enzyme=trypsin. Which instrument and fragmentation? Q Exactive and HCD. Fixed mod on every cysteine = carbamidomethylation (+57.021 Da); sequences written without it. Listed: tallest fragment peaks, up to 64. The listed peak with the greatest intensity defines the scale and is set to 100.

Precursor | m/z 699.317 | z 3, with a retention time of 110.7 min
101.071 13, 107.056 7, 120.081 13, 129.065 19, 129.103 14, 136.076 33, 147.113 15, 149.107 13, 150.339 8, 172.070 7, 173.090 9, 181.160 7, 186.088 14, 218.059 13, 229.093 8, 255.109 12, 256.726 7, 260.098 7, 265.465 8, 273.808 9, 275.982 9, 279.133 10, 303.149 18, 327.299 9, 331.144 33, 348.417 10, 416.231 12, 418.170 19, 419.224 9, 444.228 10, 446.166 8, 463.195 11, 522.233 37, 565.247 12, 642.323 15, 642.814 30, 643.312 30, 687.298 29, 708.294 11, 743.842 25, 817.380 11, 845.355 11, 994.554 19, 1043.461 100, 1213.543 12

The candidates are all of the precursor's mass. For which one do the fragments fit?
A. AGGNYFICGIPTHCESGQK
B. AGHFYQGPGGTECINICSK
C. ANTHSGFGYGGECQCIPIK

Answer: A
A count of matched b and y ions gives 13 for A, 2 for B and 2 for C.

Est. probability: 0.99
Fragment ions: 1043.461 [y9]; 522.233 [y9²⁺]; 136.076 [immonium Y]; 331.144 [int. ICG]; 687.298 [y12²⁺]; 743.842 [y13²⁺]; 129.065 [b2]; 147.113 [y1]; 129.103 [y1-H2O]; 186.088 [b3]; 101.071 [a2]; 218.059 [int. CG]; 120.081 [immonium F]; 1213.543 [y11]; 463.195 [b5]; 817.380 [y14²⁺]; 845.355 [y7]; 708.294 [y6]; 444.228 [int. ICGI]; 419.224 [y4]; 446.166 [b5-NH3]; 229.093 [int. GGN]; 172.070 [int. GN]